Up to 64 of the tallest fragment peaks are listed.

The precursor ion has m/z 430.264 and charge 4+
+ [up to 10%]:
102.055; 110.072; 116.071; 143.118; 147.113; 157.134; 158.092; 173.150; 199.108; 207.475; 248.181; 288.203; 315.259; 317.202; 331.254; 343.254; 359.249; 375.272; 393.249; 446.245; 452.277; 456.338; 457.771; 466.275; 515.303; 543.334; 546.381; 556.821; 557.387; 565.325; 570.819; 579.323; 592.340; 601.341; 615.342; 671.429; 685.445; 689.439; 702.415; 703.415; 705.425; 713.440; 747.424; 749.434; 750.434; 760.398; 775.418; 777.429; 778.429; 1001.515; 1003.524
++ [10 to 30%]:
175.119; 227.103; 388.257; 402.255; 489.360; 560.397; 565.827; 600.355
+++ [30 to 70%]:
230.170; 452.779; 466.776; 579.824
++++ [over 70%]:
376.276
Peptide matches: {"[+229.1629]-SEK[+229.1629]EPEAIK[+229.1629]": "99%"}
Molecular formula: C68[13C]12H135N14[15N]3O23 | Source protein: Titin (Ttn, A2ASS6) | Residues: 4023-4031 | Residues whose order the peaks leave open: none
Fragment assignments: y1 +K[+229.1629] at 376.276; y2 +I at 489.360; y3 +A at 560.397; y4 +E at 689.439; b1 +[+229.1629]-S at 317.202; b2 +E at 446.245; b3^2 +K[+229.1629] at 402.255; b4^2 +E at 466.776; b5^2 +P at 515.303; b6^2 +E at 579.824; b7^2 +A at 615.342; y1-NH3 at 359.249; y4-H2O at 671.429; b3-H2O^2 at 393.249; b4-H2O^2 at 457.771; b6-H2O^2 at 570.819; EP-CO internal at 199.108; EP internal at 227.103; E immonium at 102.055; cleaved tag at 230.170

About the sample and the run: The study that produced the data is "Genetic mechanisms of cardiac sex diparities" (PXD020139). Species: Mus musculus. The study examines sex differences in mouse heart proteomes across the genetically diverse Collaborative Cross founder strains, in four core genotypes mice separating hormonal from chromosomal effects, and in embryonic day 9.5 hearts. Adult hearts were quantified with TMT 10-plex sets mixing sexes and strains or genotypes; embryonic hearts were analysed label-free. Sample details: material: heart; mixed conditions: sexes and strains or genotypes in one TMT set; fraction: 3. Digestion was done with trypsin. Acquisition details: instrument Q Exactive HF, fragmentation HCD.